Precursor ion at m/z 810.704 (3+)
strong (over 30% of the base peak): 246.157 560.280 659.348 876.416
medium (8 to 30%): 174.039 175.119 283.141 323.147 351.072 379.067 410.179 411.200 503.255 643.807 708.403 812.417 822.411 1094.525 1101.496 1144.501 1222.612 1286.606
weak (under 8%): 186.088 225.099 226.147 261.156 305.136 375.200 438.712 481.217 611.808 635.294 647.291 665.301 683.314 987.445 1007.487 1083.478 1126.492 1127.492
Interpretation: GHFQGK(carb)TESEPGQQPM(ox)ELENK, unlikely
Measured neutral mass: 2429.090 Da
What each peak is:
261.156  y2
283.141  PGQ internal
411.200  PGQQ internal
438.712  y7 2+
611.808  y11-CH4SO 2+
635.294  y11-NH3 2+
643.807  y11 2+
812.417  y7-CH4SO
876.416  y7
987.445  y8-NH3
1126.492  b10-H2O
1127.492  b10-H2O M+1
1144.501  b10
1222.612  y11-CH4SO
1286.606  y11

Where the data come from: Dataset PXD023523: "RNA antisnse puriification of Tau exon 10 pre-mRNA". The biological source of the sample is Homo sapiens. Proteins were digested with trypsin. Setup: Q Exactive HF, HCD.